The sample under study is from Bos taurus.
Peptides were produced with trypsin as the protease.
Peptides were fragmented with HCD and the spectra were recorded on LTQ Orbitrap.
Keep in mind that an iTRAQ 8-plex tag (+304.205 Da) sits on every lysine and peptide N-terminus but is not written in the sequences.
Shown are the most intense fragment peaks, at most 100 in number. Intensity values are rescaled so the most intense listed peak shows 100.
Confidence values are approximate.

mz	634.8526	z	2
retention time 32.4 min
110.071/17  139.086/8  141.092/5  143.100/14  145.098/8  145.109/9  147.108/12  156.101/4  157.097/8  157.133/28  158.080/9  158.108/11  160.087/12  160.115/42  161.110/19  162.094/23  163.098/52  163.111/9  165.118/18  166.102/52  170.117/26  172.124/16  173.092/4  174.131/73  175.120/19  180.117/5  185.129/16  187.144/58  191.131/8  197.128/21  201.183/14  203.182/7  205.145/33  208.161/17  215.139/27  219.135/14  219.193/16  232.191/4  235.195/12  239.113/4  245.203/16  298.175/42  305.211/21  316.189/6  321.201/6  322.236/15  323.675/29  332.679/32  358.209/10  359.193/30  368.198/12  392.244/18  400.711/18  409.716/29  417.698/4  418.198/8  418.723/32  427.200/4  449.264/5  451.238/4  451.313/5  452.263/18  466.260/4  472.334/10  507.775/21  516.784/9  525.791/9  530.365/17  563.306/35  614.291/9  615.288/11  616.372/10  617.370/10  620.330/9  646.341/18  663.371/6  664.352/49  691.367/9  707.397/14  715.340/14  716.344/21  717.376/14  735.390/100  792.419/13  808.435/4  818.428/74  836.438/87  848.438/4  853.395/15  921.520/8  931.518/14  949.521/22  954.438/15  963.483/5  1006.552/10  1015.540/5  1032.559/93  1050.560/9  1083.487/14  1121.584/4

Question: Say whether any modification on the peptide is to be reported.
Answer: None.

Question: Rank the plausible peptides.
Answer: SGNTATLTIS
Assignment confidence: almost certain

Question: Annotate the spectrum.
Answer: 219.14: y2; 392.24: b1; 449.26: b2; 563.31: b3; 664.35: b4; 735.39: b5; 836.44: b6; 949.52: b7; 1050.56: b8; 646.34: b4-H2O; 717.38: b5-H2O; 818.43: b6-H2O; 931.52: b7-H2O; 1032.56: b8-H2O; 707.40: a5; 921.52: a7; 305.21: tag ion